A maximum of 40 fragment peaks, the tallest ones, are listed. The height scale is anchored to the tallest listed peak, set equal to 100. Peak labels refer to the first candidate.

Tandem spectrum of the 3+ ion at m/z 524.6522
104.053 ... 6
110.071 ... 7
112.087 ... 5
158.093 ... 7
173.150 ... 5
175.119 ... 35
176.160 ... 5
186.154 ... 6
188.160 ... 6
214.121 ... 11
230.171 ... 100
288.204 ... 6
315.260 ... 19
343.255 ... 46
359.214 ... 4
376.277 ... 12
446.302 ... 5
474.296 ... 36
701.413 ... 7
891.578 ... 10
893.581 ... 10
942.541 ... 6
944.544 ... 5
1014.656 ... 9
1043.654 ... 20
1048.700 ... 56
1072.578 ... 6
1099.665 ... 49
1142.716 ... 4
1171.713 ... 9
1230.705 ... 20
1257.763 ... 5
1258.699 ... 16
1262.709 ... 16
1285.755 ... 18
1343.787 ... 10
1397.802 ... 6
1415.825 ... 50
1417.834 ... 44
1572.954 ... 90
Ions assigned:
  175.12 y1 +R
  288.20 y2 +L
  343.26 b1 +(tmt)-L
  474.30 b2 +M
  158.09 y1-NH3
  315.26 a1
  446.30 a2
  104.05 Imm-M
  112.09 Imm-R-NH3
  230.17 cleaved tag
Likeliest peptide: (tmt)-LMPNK(tmt)QNLR
Confidence in the match: high
Modifications: a TMT 6/10/11-plex tag on the N-terminus and a TMT 6/10/11-plex tag on K5
Matched intensity: 34%
Backbone bonds with an ion: 4 of 8
Protein match: RNA-binding protein 33 (RBM33, Q96EV2)
Species: Homo sapiens
Measured neutral mass: 1570.935 Da

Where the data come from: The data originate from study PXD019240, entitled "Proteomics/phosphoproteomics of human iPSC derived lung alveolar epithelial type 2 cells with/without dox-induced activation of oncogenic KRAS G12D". The sample derives from Homo sapiens. Sample conditions: strain: iPSC line with NKX2-1 GFP and SFTPC tdTomato reporters; material: iPSC-derived alveolar epithelial type 2 cells; genotype: doxycycline-inducible KRAS G12D in AAVS1; extract: whole proteome; tmt mix: doxycycline vs vehicle. The peptides result from digestion with trypsin. The instrument used was Q Exactive HF-X. Fragment peaks have been charge-reduced to 1+ wherever their charge could be determined.